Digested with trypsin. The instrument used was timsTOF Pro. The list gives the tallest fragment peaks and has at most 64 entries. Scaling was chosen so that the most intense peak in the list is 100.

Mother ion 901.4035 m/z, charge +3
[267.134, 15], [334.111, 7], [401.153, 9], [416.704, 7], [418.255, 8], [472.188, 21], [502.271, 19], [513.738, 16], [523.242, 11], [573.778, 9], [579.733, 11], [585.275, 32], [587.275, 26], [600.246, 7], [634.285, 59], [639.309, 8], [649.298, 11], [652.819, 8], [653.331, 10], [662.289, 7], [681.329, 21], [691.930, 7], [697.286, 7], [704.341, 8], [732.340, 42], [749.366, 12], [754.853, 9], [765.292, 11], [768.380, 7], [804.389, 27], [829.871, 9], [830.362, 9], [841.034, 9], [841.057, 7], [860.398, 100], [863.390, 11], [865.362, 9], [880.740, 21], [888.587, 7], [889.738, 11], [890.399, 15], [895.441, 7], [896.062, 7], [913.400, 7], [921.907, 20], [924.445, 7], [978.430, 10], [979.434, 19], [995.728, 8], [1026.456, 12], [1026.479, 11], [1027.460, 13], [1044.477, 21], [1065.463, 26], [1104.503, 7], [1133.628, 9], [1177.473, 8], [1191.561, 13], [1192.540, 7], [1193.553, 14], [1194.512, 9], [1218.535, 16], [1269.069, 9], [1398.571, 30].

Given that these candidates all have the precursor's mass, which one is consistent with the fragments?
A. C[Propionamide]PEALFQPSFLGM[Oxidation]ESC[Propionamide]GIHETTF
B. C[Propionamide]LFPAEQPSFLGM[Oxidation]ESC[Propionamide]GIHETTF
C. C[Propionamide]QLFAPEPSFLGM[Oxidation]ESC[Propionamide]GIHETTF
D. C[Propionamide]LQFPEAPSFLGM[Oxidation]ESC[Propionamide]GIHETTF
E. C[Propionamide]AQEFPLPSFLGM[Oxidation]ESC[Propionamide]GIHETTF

Choice A, C[Propionamide]PEALFQPSFLGM[Oxidation]ESC[Propionamide]GIHETTF.

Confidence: 0.99
Ion assignments:
860.398  b7
634.285  y5
732.340  b6
585.275  b5
1398.571  y12
804.389  y7
1065.463  y9
472.188  b4
1044.477  b9
921.907  y16^2+
1218.535  b21^2+
267.134  y2
1027.460  b9-NH3
1191.561  b10
649.298  internal PSFLGM[Oxidation]
1026.479  b9-H2O
978.430  y8
1194.512  y10
401.153  b3
1269.069  b22^2+
829.871  y14^2+
704.341  a6